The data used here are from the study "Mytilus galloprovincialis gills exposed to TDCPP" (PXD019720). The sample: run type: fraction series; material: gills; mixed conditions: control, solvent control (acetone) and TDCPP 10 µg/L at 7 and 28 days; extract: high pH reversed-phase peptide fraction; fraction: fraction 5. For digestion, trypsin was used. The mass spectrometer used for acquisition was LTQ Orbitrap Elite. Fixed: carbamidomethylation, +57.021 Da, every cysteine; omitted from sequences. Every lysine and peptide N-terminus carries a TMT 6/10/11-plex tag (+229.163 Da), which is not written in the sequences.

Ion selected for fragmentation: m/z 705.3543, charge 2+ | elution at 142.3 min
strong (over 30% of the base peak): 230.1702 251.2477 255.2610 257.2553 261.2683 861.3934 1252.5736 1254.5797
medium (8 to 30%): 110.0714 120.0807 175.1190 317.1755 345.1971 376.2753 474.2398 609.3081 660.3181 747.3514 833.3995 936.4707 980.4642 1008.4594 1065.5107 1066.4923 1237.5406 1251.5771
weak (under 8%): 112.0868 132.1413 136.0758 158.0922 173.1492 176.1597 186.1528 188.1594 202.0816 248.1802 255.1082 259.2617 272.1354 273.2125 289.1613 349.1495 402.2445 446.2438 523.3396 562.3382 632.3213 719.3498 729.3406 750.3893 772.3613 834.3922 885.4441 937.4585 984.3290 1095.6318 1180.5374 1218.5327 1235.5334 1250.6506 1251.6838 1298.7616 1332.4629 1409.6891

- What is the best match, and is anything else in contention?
  DEWSNFLNR
Confidence: firm, 99%

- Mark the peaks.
  * 112.0868 = imm(R-NH3)
* 120.0807 = imm(F)
* 158.0922 = y1-NH3
* 175.1190 = y1
* 230.1702 = whole tag
* 272.1354 = y2-NH3
* 289.1613 = y2
* 345.1971 = b1
* 349.1495 = int(SNF)
* 402.2445 = y3
* 446.2438 = a2
* 474.2398 = b2
* 632.3213 = a3
* 660.3181 = b3
* 729.3406 = b4-H2O
* 747.3514 = b4
* 750.3893 = y6
* 833.3995 = a5
* 861.3934 = b5
* 936.4707 = y7
* 980.4642 = a6
* 1008.4594 = b6
* 1065.5107 = y8